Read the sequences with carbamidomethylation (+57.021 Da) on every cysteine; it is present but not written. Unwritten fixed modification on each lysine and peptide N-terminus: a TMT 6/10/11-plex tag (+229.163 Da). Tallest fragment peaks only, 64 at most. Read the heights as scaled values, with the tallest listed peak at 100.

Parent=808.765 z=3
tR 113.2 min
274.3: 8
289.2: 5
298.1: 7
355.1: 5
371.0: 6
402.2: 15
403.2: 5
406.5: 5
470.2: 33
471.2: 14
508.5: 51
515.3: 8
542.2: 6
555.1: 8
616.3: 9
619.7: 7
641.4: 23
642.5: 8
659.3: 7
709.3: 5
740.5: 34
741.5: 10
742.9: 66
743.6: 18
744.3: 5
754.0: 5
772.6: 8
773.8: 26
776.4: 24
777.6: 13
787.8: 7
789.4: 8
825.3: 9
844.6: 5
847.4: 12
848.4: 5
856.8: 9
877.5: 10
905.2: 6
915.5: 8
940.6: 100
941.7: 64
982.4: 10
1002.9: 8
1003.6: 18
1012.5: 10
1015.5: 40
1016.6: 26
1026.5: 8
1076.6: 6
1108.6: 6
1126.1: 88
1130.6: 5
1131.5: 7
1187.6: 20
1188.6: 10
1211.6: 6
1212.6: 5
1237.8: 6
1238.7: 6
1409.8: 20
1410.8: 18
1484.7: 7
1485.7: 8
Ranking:
- LQAVVAEPAEGDPAACTLQVR (99%)
Mods: only the fixed ones | Molecular formula: C101[13C]4H175N28[15N]O34S | Share of listed intensity explained: 65% | Backbone bonds with an ion: 15 of 20 | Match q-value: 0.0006 | Protein: UBX domain-containing protein (PAPYR_3940, A0ABQ8UL06) | Residues whose order the peaks leave open: L1-A3, A6-E7, P8-A9, V20-R21
Fragment annotation:
274.3 y2+
402.2 y3+
403.2 y3+ isotope
508.5 y9++
515.3 y4+
542.2 b3+
616.3 y5+
641.4 b4+
642.5 b4+ isotope
659.3 y12++
740.5 b5+
741.5 b5+ isotope
742.9 y14++
754.0 b13++
776.4 y6+
777.6 y6+ isotope
789.4 b14++
825.3 b15++
847.4 y7+
848.4 y7+ isotope
905.2 b16++
940.6 b7+
941.7 b7+ isotope
1012.5 b18++
1015.5 y9+
1016.6 y9+ isotope
1108.6 b9+
1130.6 y10+
1187.6 y11+
1188.6 y11+ isotope
1237.8 b10+
1409.8 b12+
1410.8 b12+ isotope
1484.7 y14+

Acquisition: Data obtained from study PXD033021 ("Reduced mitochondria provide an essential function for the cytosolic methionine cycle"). The sample comes from Paratrimastix pyriformis. Recorded for this sample: material: cells; tmt channels: differential centrifugation subcellular fractions (LOPIT). The protein sample was treated with trypsin for digestion. The measurements used Orbitrap Fusion as the mass spectrometer and CID for fragmentation. MS2 resolution: low (0.5 m/z tolerance).